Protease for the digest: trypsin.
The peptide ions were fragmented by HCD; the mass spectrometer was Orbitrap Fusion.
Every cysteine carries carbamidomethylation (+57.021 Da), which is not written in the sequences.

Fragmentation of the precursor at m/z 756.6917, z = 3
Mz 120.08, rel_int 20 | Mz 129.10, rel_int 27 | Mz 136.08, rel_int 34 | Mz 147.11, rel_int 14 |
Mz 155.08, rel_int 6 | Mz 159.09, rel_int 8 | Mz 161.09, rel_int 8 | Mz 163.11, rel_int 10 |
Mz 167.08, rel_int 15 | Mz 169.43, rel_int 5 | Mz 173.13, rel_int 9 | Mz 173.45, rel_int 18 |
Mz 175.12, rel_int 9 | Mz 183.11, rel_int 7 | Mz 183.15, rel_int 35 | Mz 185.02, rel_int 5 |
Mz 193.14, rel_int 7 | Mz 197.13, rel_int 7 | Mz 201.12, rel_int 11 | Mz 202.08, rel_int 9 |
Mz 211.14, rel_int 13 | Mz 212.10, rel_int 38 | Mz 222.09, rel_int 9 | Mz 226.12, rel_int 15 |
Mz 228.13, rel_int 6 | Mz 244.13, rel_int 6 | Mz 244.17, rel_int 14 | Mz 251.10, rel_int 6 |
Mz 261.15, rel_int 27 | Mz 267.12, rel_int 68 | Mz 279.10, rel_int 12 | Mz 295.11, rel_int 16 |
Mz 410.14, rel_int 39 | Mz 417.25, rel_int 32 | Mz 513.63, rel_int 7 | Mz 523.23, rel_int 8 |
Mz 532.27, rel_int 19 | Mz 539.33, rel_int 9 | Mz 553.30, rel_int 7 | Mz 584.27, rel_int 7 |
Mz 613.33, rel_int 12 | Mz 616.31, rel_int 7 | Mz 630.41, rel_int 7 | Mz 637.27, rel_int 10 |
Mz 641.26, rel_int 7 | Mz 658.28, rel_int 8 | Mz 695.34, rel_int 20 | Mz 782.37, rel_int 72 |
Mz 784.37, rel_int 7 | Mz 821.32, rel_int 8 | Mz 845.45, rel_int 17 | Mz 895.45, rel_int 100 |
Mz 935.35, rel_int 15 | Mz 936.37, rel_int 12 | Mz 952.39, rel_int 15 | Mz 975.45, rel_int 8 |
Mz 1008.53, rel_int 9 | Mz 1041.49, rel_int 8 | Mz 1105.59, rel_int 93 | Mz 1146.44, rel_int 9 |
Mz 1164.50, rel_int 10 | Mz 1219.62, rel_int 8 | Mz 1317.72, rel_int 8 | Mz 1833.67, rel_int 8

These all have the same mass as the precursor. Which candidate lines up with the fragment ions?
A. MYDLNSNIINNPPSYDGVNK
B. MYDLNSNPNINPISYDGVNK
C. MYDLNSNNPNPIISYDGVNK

Answer C: MYDLNSNNPNPIISYDGVNK.

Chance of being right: 99%
Marked peaks: y1-H2O = 129.10, immonium Y = 136.08, y1 = 147.11, internal IS-CO = 173.13, internal IS-H2O = 183.11, internal PI-CO = 183.15, internal IS = 201.12, internal NS = 202.08, internal PI = 211.14, internal NP = 212.10, internal LN = 228.13, y2-NH3 = 244.13, y2 = 261.15, a2 = 267.12, internal YD = 279.10, b2 = 295.11, b3 = 410.14, y4 = 417.25, b4 = 523.23, y5 = 532.27, y10²⁺ = 553.30, b5 = 637.27, y6 = 695.34, y7 = 782.37, b7-NH3 = 821.32, y8 = 895.45, b8-NH3 = 935.35, b8 = 952.39, y9 = 1008.53, y10 = 1105.59, b10-NH3 = 1146.44, y11 = 1219.62